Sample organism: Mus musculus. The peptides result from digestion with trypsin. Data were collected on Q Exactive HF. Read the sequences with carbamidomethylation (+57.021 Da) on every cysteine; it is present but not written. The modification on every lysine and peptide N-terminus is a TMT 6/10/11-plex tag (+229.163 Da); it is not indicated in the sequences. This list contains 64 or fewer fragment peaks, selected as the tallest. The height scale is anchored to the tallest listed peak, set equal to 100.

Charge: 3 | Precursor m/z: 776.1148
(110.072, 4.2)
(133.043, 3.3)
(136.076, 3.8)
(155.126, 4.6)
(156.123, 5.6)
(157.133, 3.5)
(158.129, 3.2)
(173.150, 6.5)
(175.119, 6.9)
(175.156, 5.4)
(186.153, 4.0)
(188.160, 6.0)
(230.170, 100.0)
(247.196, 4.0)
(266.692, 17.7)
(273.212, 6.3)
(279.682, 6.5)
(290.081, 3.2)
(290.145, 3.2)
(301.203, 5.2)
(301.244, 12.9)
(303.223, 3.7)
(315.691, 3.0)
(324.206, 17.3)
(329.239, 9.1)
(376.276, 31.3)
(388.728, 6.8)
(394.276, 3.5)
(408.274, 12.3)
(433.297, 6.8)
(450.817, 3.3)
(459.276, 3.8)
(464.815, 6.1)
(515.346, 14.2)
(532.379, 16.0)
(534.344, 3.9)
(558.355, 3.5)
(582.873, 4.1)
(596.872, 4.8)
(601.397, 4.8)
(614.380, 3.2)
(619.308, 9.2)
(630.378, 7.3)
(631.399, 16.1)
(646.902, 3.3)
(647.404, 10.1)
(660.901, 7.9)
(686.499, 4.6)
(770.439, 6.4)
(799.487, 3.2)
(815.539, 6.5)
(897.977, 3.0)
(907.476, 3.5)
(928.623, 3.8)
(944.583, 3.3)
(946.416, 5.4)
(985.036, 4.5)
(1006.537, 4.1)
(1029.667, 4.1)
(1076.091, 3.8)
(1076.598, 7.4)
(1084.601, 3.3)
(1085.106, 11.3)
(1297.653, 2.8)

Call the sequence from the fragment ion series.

The precursor m/z of 776.1148 at charge 3+ translates to a neutral mass of 2325.323 Da.

y series (read from the C-terminus; start 19.018, water plus a proton):
y1 376.276: +357.258 = K(+229.16)
y2 532.379: +156.103 = R
y3 647.404: +115.025 = D
y ion 1006.537: +359.133 = an unassigned stretch
y ion 1297.653: +291.116 = a gap that may be Q + Y (this step gives no order)
MH+ - last y ion: 1028.68 = an unassigned stretch

The b-ion series, read from the N-terminus, with a start of 1.007 (one proton):
b1 329.239: +328.232 = V with the terminal +229.16
b2 686.499: +357.260 = K(+229.16)
b3 815.539: +129.040 = E
b4 928.623: +113.084 = L/I
b5 1029.667: +101.044 = T

What the steps support is VKELT[291.116 Da][359.133 Da]DRK; they leave the rest open. L = Leu or Ile.

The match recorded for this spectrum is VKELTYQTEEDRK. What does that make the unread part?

291.116 Da is YQ, whose residues add up to 291.122.
359.133 Da is TEE, whose residues add up to 359.133.
Whole peptide: calculated 2325.315 Da, measured 2325.323.

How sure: 99%
Fragment matches:
136.076	imm Y
230.170	intact tag
266.692	y(2) 2+
301.244	a(1)
315.691	y(3)-NH3 2+
324.206	y(3) 2+
329.239	b(1)
376.276	y(1)
388.728	y(4) 2+
408.274	b(3) 2+
464.815	b(4) 2+
532.379	y(2)
596.872	b(6) 2+
630.378	y(3)-NH3
647.404	y(3)
660.901	b(7) 2+
686.499	b(2)
770.439	precursor-NH3 3+
815.539	b(3)
897.977	b(11) 2+
928.623	b(4)
1006.537	y(6)
1029.667	b(5)
1297.653	y(8)
Apparently also in the isolation window: TQCPDDSTCCELPTGK [z=3] - y(2) 433.297, b(2) 459.276, y(3) 534.344, b(3) 619.308, y(4) 631.399, b(6) 946.416